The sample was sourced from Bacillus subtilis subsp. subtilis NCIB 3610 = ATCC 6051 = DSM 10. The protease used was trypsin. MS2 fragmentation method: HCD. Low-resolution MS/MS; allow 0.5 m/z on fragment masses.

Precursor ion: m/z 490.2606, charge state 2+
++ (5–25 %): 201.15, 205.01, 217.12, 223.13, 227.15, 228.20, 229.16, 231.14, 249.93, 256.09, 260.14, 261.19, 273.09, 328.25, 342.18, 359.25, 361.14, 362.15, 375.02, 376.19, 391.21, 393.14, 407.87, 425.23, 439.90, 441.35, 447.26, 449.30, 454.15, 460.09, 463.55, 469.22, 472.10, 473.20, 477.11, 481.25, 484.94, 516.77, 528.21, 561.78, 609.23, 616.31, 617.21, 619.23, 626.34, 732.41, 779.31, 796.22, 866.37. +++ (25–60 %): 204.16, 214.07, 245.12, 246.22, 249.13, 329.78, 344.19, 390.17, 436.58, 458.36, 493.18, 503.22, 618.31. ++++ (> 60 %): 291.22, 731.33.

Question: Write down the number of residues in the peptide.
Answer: Number of residues: 9.

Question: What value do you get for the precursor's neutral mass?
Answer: It is 978.507 Da, since (m/z − 1.00728) × 2 gives that value.

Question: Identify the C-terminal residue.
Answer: K (lysine).

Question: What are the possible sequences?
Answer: TM(ox)LDIVSGK
How sure: 99%
Competing matches: nothing close

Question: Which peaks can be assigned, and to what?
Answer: {"y2": 204.16, "b2-H2O": 231.14, "b2": 249.13, "y3-H2O": 273.09, "y3": 291.22, "b3-H2O": 344.19, "b3": 362.15, "y4": 390.17, "y8++": 439.90, "b4": 477.11, "p-H2O++": 481.25, "y5": 503.22, "y6": 618.31, "y6 13C": 619.23, "y7": 731.33, "y7 13C": 732.41}

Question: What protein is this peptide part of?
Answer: Putative lipoprotein YvcA (yvcA, O06965), residues 138 to 146.

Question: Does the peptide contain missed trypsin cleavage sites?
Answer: No.

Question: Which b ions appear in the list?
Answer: b2, b3 and b4.

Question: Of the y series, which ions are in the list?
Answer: y2, y3, y4, y5, y6, y7 and y8.